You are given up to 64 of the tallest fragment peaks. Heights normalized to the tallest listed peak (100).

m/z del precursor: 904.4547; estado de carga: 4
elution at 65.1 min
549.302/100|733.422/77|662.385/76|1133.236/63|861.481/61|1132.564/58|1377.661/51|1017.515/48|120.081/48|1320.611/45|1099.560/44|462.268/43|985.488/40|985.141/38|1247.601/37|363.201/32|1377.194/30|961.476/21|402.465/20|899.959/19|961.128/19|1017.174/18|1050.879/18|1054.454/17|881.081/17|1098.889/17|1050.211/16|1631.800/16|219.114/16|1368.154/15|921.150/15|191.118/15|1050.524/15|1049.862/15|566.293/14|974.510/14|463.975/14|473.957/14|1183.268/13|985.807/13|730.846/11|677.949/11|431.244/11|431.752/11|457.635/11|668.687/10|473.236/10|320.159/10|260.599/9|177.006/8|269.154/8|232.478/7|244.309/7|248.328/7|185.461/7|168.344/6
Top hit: FATFVFN(+0.98)VFDENKDGRIEFSEFIQALSVTSR [less likely]; alternatively FATFVFNVFDEN(+0.98)KDGRIEFSEFIQALSVTSR [less likely]; alternatively FATFVFNVFDENKDGRIEFSEFIQALSVTSR via the M+1 peak [less likely]
From protein: Neuronal calcium sensor 1 (NCS1, P62166); Taxon: Homo sapiens; Measured neutral mass: 3613.790 Da
Annotated peaks (top candidate):
549.302/100 = y5|733.422/77 = y7|662.385/76 = y6|1133.236/63 = ?|861.481/61 = y8|1132.564/58 = ?|1377.661/51 = b23^2|1017.515/48 = y26^3+i|120.081/48 = F immonium|1320.611/45 = ?|1099.560/44 = ?|462.268/43 = y4|985.488/40 = ?|985.141/38 = b25^3|1247.601/37 = ?|363.201/32 = y3|1377.194/30 = ?|961.476/21 = ?|402.465/20 = ?|899.959/19 = precursor-H2O^4|961.128/19 = ?|1017.174/18 = y26^3|1050.879/18 = ?|1054.454/17 = ?|881.081/17 = b22^3|1098.889/17 = ?|1050.211/16 = ?|1631.800/16 = ?|219.114/16 = b2|1368.154/15 = ?|921.150/15 = ?|191.118/15 = a2|1050.524/15 = ?|1049.862/15 = ?|566.293/14 = b5|974.510/14 = ?|463.975/14 = ?|473.957/14 = ?|1183.268/13 = ?|985.807/13 = ?|730.846/11 = ?|677.949/11 = ?|431.244/11 = y8^2|431.752/11 = ?|457.635/11 = ?|668.687/10 = ?|473.236/10 = ?|320.159/10 = b3|260.599/9 = ?|177.006/8 = ?|269.154/8 = ?|232.478/7 = ?|244.309/7 = ?|248.328/7 = ?|185.461/7 = ?|168.344/6 = ?

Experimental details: The origin of the sample is Homo sapiens. Digestion protease: trypsin. The technique used to fragment the peptides was HCD.